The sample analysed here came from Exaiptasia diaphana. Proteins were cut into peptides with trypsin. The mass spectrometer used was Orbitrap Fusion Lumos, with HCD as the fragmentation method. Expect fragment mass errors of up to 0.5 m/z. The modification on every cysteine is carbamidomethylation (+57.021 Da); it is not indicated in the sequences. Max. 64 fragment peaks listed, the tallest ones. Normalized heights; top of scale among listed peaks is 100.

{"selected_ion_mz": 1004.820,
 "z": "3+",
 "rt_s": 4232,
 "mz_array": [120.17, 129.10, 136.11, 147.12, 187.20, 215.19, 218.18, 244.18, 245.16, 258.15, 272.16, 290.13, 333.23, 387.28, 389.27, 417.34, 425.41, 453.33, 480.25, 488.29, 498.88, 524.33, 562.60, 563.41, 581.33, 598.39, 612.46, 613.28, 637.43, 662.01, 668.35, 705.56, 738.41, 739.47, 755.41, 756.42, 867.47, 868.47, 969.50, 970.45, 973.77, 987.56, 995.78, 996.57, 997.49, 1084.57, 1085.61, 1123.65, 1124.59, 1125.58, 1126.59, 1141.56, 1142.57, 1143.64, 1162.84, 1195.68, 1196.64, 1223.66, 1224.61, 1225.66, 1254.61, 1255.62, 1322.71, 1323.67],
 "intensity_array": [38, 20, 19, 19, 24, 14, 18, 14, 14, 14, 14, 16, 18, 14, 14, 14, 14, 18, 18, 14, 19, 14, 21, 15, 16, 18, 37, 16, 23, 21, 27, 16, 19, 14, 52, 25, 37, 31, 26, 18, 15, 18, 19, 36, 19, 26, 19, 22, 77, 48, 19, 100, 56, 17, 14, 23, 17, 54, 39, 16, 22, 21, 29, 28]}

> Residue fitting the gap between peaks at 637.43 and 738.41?
Delta = 100.98; match: threonine (T) (residue mass 101.05).

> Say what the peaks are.
147.12 (y1+ +K); 218.18 (y2+ +A); 333.23 (y3+ +D); 480.25 (y4+ +F); 581.33 (y5+ +T); 668.35 (y6+ +S); 755.41 (y7+ +S); 868.47 (y8+ +I); 969.50 (y9+ +T); 1084.57 (y10+ +D); 1141.56 (y11+ +G); 1254.61 (y12+ +I); 417.34 (b3+ +RFL); 637.43 (b5+ +GY); 738.41 (b6+ +T); 867.47 (b7+ +E); 996.57 (b8+ +E); 498.88 (b8++); 1124.59 (b9+ +Q); 1223.66 (b10+ +V); 612.46 (b10++); 1322.71 (b11+ +V); 662.01 (b11++); 705.56 (b12++ +S); 389.27 (a3+); 1195.68 (a10+); 129.10 (a1+ or y1-H2O+); 120.17 (imm(F)); 136.11 (imm(Y)); 756.42 (y7+ isotope); 970.45 (y9+ isotope); 997.49 (b8+ isotope); 1085.61 (y10+ isotope); 1125.58 (b9+ isotope); 1142.57 (y11+ isotope); 1224.61 (b10+ isotope); 1255.62 (y12+ isotope); 1323.67 (b11+ isotope)

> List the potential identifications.
- RFLGYTEEQVVSSDFIGDTISSTFDAK: 99%

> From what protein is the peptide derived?
Glyceraldehyde-3-phosphate dehydrogenase (A0A913WWP2), residues 272 to 298.

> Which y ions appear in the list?
y1, y2, y3, y4, y5, y6, y7, y8, y9, y10, y11 and y12.